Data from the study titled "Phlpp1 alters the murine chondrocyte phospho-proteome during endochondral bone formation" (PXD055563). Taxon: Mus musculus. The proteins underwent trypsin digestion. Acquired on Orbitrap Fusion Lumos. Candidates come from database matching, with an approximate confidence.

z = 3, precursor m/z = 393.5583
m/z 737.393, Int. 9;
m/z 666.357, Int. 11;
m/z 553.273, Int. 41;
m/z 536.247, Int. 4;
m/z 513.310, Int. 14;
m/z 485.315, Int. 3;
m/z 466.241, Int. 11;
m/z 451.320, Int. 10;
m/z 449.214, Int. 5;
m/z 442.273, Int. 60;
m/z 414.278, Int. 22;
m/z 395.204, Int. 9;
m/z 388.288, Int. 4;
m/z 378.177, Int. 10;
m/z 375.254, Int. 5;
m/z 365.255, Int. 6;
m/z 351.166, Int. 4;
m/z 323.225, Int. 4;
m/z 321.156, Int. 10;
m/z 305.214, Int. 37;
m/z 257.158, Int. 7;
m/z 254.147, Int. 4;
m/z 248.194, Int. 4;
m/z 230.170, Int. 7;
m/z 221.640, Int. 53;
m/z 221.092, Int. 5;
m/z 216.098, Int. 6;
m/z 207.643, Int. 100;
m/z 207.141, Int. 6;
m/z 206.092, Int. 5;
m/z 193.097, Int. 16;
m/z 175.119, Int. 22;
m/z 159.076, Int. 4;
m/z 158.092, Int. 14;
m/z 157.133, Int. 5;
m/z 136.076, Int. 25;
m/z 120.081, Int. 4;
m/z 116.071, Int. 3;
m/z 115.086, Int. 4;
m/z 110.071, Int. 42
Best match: [TMTpro]-HALSAGYR [very high, 99%]
Mods: a TMTpro tag on the N-terminus | Error: +0.2 ppm | Bond coverage: 6 of 7 | Observed mass: 1177.653 Da | Order not shown by the fragments: G6-Y7
Peak assignments: 175.119 (y1), 395.204 (y3), 466.241 (y4), 553.273 (y5), 666.357 (y6), 737.393 (y7), 442.273 (b1), 221.640 (b1^2+), 513.310 (b2), 257.158 (b2^2+), 158.092 (y1-17), 321.156 (y2-17), 378.177 (y3-17), 449.214 (y4-17), 536.247 (y5-17), 414.278 (a1), 485.315 (a2), 159.076 (internal-SA), 193.097 (internal-GY-28), 216.098 (internal-SAG), 221.092 (internal-GY), 110.071 (imm(H)), 136.076 (imm(Y)), 305.214 (intact tag)